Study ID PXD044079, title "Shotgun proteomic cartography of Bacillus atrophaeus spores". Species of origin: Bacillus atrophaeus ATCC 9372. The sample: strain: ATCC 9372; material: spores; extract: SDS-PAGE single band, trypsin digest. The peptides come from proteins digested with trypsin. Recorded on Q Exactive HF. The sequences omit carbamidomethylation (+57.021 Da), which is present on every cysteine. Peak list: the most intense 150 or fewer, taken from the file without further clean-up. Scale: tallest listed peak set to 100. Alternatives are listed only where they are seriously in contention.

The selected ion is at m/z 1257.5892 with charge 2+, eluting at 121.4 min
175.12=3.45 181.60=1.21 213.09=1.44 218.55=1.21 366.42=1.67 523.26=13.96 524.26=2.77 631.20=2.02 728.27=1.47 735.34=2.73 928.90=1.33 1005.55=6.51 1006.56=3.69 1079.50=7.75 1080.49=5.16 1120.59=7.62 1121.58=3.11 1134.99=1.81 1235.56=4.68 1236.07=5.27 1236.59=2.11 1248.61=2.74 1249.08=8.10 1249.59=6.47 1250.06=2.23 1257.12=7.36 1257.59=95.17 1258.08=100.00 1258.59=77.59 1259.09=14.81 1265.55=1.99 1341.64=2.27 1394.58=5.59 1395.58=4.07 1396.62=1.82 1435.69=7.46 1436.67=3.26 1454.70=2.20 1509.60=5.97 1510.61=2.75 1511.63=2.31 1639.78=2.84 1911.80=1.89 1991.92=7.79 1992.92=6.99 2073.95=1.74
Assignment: TAVSLLGLLDDEADVMNPDANYR plus a sodium ion in place of a proton (+21.982 Da), site not determined
Match probability: 40%
Not ruled out: something else [60%]
Precursor neutral mass: 2513.164 Da
Interpreted peaks: 1258.08 = precursor(2+)+i; 1257.59 = precursor(2+); 1258.59 = precursor(2+)+2i; 1259.09 = precursor(2+)+3i; 523.26 = y4; 1249.08 = precursor-17(2+); 1991.92 = b19; 1079.50 = y9; 1120.59 = b11; 1435.69 = b14; 1992.92 = b19+i; 1005.55 = b10; 1249.59 = precursor-17(2+)+i; 1509.60 = y13; 1394.58 = y12; 1395.58 = y12+i; 1006.56 = b10+i; 175.12 = y1; 524.26 = y4+i; 1510.61 = y13+i; 1248.61 = precursor-18(2+); 735.34 = y6; 1265.55 = y11; 1911.80 = y17-18; 213.09 = internal-PD